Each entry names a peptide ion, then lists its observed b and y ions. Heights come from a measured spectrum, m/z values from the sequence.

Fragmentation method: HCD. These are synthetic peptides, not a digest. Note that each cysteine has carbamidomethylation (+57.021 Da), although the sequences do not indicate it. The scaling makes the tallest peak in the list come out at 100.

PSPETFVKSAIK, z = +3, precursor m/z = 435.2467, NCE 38
147.113=98 = y1
185.092=100 = b2
260.197=30 = y2
331.234=22 = y3
411.187=15 = b4
418.266=78 = y4
447.276=4 = y8++
512.235=9 = b5
546.361=61 = y5
560.324=15 = y10++
645.429=41 = y6
659.304=7 = b6
792.498=30 = y7
893.545=43 = y8
1022.588=26 = y9

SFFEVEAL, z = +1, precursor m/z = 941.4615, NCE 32
132.102=9 = y1
203.139=14 = y2
235.108=83 = b2
382.176=100 = b3
511.219=83 = b4
610.287=16 = b5

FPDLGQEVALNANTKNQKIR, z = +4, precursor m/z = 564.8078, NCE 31
175.119=10 = y1
245.128=2 = b2
288.203=4 = y2
360.155=5 = b3
393.751=1 = y6++
396.227=3 = y10+++
416.298=3 = y3
433.921=7 = y11+++
444.275=4 = y7++
457.600=6 = y12+++
473.239=8 = b4
490.623=2 = y13+++
501.296=17 = y8++
530.261=8 = b5
536.815=31 = y9++
544.357=3 = y4
576.323=3 = y15+++
593.836=84 = y10++
650.378=59 = y11++
685.897=100 = y12++
703.719=4 = y19+++
735.431=17 = y13++
786.494=4 = y6
787.362=39 = b7
799.952=6 = y14++
886.430=8 = b8
887.542=2 = y7
892.492=3 = y16++
957.468=7 = b9
1001.585=3 = y8
1072.622=2 = y9
1186.665=2 = y10

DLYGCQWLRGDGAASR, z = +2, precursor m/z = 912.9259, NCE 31
175.119=17 = y1
229.118=7 = b2
262.151=2 = y2
333.188=2 = y3
392.182=2 = b3
404.225=2 = y4
461.247=77 = y5
576.274=2 = y6
633.295=14 = y7
717.339=5 = y13++
798.870=6 = y14++
855.412=100 = y15++
923.372=5 = b7
1192.557=5 = b9
1249.578=5 = b10
1364.605=45 = b11

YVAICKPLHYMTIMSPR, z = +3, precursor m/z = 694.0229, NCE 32
175.119=29 = y1
263.139=100 = b2
272.172=12 = y2
334.176=67 = b3
359.204=14 = y3
447.260=6 = b4
490.244=22 = y4
541.794=6 = b9++
568.273=30 = y9++
603.328=17 = y5
607.291=3 = b5
624.815=6 = y10++
673.341=39 = y11++
704.376=40 = y6
737.389=34 = y12++
817.404=68 = y13++
835.416=49 = y7
873.946=24 = y14++
909.465=76 = y15++
945.523=4 = b8
958.999=4 = y16++
998.480=51 = y8
1135.539=25 = y9
1248.623=7 = y10
1345.676=89 = y11
1473.771=5 = y12

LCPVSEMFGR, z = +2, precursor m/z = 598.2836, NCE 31
175.119=5 = y1
274.122=20 = b2
379.209=1 = y3
413.200=2 = y7++
461.726=19 = y8++
510.249=4 = y4
541.742=4 = y9++
639.292=2 = y5
726.324=28 = y6
825.392=7 = y7
922.445=100 = y8

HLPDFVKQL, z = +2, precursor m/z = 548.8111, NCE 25
132.102=3 = y1
251.150=99 = b2
260.160=12 = y2
388.255=11 = y3
463.230=4 = b4
480.282=4 = y8++
483.264=13 = b8++
610.298=4 = b5
634.392=4 = y5
709.367=20 = b6
837.462=22 = b7
846.472=100 = y7
959.556=7 = y8

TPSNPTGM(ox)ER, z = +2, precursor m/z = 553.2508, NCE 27
175.119=3 = y1
199.108=23 = b2
286.140=8 = b3
304.162=2 = y2
353.663=29 = y6++
400.183=38 = b4
410.685=4 = y7++
454.201=4 = y8++
497.235=2 = b5
502.727=66 = y9++
508.218=9 = y4
598.283=2 = b6
609.266=9 = y5
706.319=100 = y6
802.340=1 = b8
820.362=16 = y7
907.394=31 = y8
1004.447=2 = y9

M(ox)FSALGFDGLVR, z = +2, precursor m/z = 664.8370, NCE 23
175.119=8 = y1
274.187=5 = y2
295.111=64 = b2
382.143=23 = b3
444.293=11 = y4
453.180=23 = b4
559.320=15 = y5
566.264=36 = b5
623.286=5 = b6
706.388=16 = y6
763.410=100 = y7
770.354=4 = b7
876.494=39 = y8
885.381=3 = b8
947.531=28 = y9
1034.563=46 = y10
1055.487=1 = b10
1154.555=3 = b11
1181.631=4 = y11

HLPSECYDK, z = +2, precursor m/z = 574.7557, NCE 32
147.113=3 = y1
251.150=86 = b2
262.140=3 = y2
425.203=3 = y3
449.684=4 = y7++
506.226=1 = y8++
585.234=7 = y4
714.276=3 = y5
724.308=1 = b6
801.308=4 = y6
898.361=100 = y7
1002.399=1 = b8
1011.445=7 = y8

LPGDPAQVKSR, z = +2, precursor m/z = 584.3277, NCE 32
175.119=2 = y1
211.144=5 = b2
262.151=3 = y2
268.166=1 = b3
383.193=19 = b4
390.246=4 = y3
393.235=30 = y7++
450.749=5 = y8++
479.259=5 = y9++
489.314=5 = y4
527.786=100 = y10++
617.373=4 = y5
688.410=4 = y6
785.463=68 = y7
900.490=4 = y8
957.511=21 = y9
1054.564=7 = y10

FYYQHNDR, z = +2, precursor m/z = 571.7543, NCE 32
175.119=24 = y1
271.128=9 = y4++
290.146=3 = y2
311.139=37 = b2
335.157=4 = y5++
404.189=20 = y3
416.688=40 = y6++
474.202=4 = b3
498.220=30 = y7++
541.248=69 = y4
669.306=46 = y5
739.320=3 = b5
832.370=100 = y6
995.433=14 = y7